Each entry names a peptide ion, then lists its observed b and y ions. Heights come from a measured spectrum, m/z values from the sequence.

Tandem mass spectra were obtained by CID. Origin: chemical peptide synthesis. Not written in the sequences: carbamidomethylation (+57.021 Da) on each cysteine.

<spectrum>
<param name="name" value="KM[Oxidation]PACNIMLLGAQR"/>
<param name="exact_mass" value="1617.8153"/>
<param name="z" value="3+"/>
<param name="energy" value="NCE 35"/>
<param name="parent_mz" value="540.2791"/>
<peak_mz>175.119 187.099 216.122 272.664 276.138 303.178 329.206 359.654 373.190 374.215 394.726 416.196 431.236 444.228 451.268 481.716 508.289 538.258 544.320 588.305 594.801 604.258 623.311 623.823 657.404 658.830 672.350 718.301 722.859 745.867 788.445 831.385 901.529 962.426 1015.572 1075.510 1175.602 1188.594 1246.640 1316.652</peak_mz>
<intensity>10 1 1 3 3 6 7 7 3 17 17 36 100 9 14 21 16 1 12 6 100 5 33 33 32 23 12 11 20 45 29 12 1 4 1 3 1 1 1 1</intensity>
<ion>"y1" "b3^2" "y4^2" "y5^2" "b2" "y2" "y6^2" "b6^2" "b3" "y3" "y7^2" "b7^2" "y4" "b4" "y8^2" "b8^2" "y9^2" "b9^2" "y5" "y10^2" "b10^2" "b5" "b11^2" "y11^2" "y6" "b12^2" "y12^2" "b6" "b13^2" "y13^2" "y7" "b7" "y8" "b8" "y9" "b9" "y10" "b10" "y11" "b12"</ion>
</spectrum>

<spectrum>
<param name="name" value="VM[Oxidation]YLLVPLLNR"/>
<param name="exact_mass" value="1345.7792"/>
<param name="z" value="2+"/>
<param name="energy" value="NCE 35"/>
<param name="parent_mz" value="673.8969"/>
<peak_mz>247.111 289.162 356.229 402.246 410.174 469.313 515.330 523.258 612.383 624.363 636.343 711.451 735.411 824.535 832.464 937.619 945.548 1058.632 1100.683 1172.675 1247.718</peak_mz>
<intensity>7 2 1 2 10 1 2 16 100 6 33 43 66 33 1 12 5 3 30 2 1</intensity>
<ion>"b2" "y2" "y6^2" "y3" "b3" "y8^2" "y4" "b4" "y5" "y10^2" "b5" "y6" "b6" "y7" "b7" "y8" "b8" "b9" "y9" "b10" "y10"</ion>
</spectrum>

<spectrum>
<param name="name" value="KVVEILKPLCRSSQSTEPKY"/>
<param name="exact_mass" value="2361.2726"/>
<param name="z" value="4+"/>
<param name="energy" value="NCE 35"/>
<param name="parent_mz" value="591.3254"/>
<peak_mz>182.081 204.118 228.171 270.853 285.186 303.204 310.176 319.163 327.239 340.899 362.679 394.242 394.863 405.776 407.229 446.276 454.302 456.282 470.225 475.287 504.297 510.844 513.741 518.252 536.271 560.951 569.366 575.994 609.677 636.340 637.319 671.806 679.354 682.450 685.042 712.377 712.426 724.351 727.740 728.348 745.400 776.875 810.545 819.972 840.922 852.410 863.488 897.464 907.598 914.011 939.442 954.006 978.533 1018.528 1020.682 1026.474 1068.062 1117.596 1180.712 1182.575 1336.813 1455.690 1638.936</peak_mz>
<intensity>9 1 2 1 1 1 5 1 2 1 1 2 1 1 44 1 1 4 2 1 1 3 2 16 2 9 10 6 6 16 13 5 22 18 14 69 69 4 18 23 96 100 9 2 10 1 3 6 1 5 1 2 23 4 1 1 1 1 1 1 1 1 1</intensity>
<ion>"y1" "y3^2" "b2" "b7^3" "b5^2" "b8^3" "y2" "y5^2" "b3" "b9^3" "y6^2" "b10^3" "y10^3" "b7^2" "y3" "b11^3" "b8^2" "b4" "y8^2" "b12^3" "b13^3" "b9^2" "y9^2" "y13^3" "y4" "y14^3" "b5" "b15^3" "b16^3" "y16^3" "y5" "y11^2" "y17^3" "b6" "b18^3" "y18^3" "b12^2" "y6" "b19^3" "y12^2" "y19^3" "y13^2" "b7" "b14^2" "y14^2" "y7" "b15^2" "y15^2" "b8" "b16^2" "y8" "y16^2" "b17^2" "y17^2" "b9" "y9" "y18^2" "y19^2" "b10" "y10" "b11" "y12" "b14"</ion>
</spectrum>

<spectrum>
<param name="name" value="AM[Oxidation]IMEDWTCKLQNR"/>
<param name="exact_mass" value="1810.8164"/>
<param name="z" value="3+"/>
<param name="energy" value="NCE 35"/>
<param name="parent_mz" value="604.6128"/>
<peak_mz>175.119 209.114 219.080 265.656 289.162 329.703 332.164 409.719 417.220 460.243 463.204 530.305 553.282 610.796 658.399 675.317 698.309 707.274 740.837 762.338 797.379 818.430 819.360 870.897 893.353 919.478 994.401 1105.557 1154.432 1220.584 1282.526 1349.627 1395.611</peak_mz>
<intensity>2 1 7 1 1 1 5 4 4 7 4 4 11 2 1 30 2 2 48 1 100 1 1 1 1 3 1 1 1 1 1 1 1</intensity>
<ion>"y1" "y3^2" "b2" "y4^2" "y2" "y5^2" "b3" "y6^2" "y3" "y7^2" "b4" "y4" "y8^2" "y9^2" "y5" "y10^2" "b11^2" "b6" "y11^2" "b12^2" "y12^2" "y6" "b13^2" "y13^2" "b7" "y7" "b8" "y8" "b9" "y9" "b10" "y10" "b11"</ion>
</spectrum>

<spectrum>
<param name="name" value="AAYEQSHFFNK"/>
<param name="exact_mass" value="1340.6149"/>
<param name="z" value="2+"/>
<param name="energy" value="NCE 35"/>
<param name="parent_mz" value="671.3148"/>
<peak_mz>261.156 306.145 390.195 394.172 408.224 435.187 454.225 518.746 541.241 555.293 563.246 600.278 635.796 650.278 692.352 779.383 787.337 907.442 934.405 1036.485 1081.474 1195.517 1199.548 1270.585</peak_mz>
<intensity>13 5 1 1 22 8 2 7 1 36 5 100 21 4 18 34 16 25 23 17 22 13 5 1</intensity>
<ion>"y2" "b3" "y6^2" "b7^2" "y3" "b4" "y7^2" "y8^2" "b9^2" "y4" "b5" "y9^2" "y10^2" "b6" "y5" "y6" "b7" "y7" "b8" "y8" "b9" "b10" "y9" "y10"</ion>
</spectrum>

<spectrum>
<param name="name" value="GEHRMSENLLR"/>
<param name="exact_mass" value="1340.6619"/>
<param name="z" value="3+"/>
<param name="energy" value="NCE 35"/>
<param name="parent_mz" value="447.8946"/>
<peak_mz>175.119 187.071 201.147 240.619 258.169 288.203 306.140 322.690 324.130 349.656 366.206 401.287 414.177 471.198 480.231 509.777 515.330 527.740 578.306 584.282 611.272 642.828 644.373 698.304 731.405 827.346 862.445 941.389 1054.474</peak_mz>
<intensity>7 8 1 9 1 17 14 1 5 14 2 13 18 20 5 56 30 12 100 6 2 1 11 2 9 2 3 1 1</intensity>
<ion>"y1" "b2" "y3^2" "b4^2" "y4^2" "y2" "b5^2" "y5^2" "b3" "b6^2" "y6^2" "y3" "b7^2" "b8^2" "b4" "y8^2" "y4" "b9^2" "y9^2" "b10^2" "b5" "y10^2" "y5" "b6" "y6" "b7" "y7" "b8" "b9"</ion>
</spectrum>

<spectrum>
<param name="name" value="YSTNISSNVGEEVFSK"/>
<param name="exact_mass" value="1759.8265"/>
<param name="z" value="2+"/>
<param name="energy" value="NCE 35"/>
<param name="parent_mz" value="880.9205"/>
<peak_mz>251.103 352.150 381.213 466.193 480.282 548.269 579.277 609.324 648.328 666.309 705.349 738.367 753.341 755.873 795.388 799.389 867.384 894.457 966.453 1008.500 1023.474 1095.532 1152.517 1182.564 1281.559 1295.648 1380.628 1409.691 1510.738 1527.696 1597.770 1614.728</peak_mz>
<intensity>2 1 9 4 7 1 16 8 6 4 2 6 4 9 43 3 5 11 12 11 3 25 4 100 4 11 7 5 3 4 1 3</intensity>
<ion>"b2" "b3" "y3" "b4" "y4" "y10^2" "b5" "y5" "y12^2" "b6" "y13^2" "y6" "b7" "y14^2" "y7" "y15^2" "b8" "y8" "b9" "y9" "b10" "y10" "b11" "y11" "b12" "y12" "b13" "y13" "y14" "b14" "y15" "b15"</ion>
</spectrum>

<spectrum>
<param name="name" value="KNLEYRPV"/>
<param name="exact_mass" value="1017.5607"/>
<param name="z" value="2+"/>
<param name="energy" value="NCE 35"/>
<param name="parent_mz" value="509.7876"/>
<peak_mz>215.139 243.140 243.145 332.177 356.229 371.240 388.719 402.722 445.740 451.248 485.272 534.303 648.335 663.346 776.430 804.436 890.473 901.489</peak_mz>
<intensity>7 5 5 1 3 5 1 3 1 4 7 41 2 34 47 8 100 6</intensity>
<ion>"y2" "b4^2" "b2" "y5^2" "b3" "y3" "y6^2" "b6^2" "y7^2" "b7^2" "b4" "y4" "b5" "y5" "y6" "b6" "y7" "b7"</ion>
</spectrum>

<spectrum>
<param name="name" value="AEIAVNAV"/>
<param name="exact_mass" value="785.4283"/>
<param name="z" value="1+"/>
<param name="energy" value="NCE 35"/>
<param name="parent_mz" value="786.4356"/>
<peak_mz>303.166 314.171 385.208 402.235 473.272 484.277 586.356 598.320 669.357 715.398</peak_mz>
<intensity>1 6 14 6 6 35 9 21 100 1</intensity>
<ion>"y3" "b3" "b4" "y4" "y5" "b5" "y6" "b6" "b7" "y7"</ion>
</spectrum>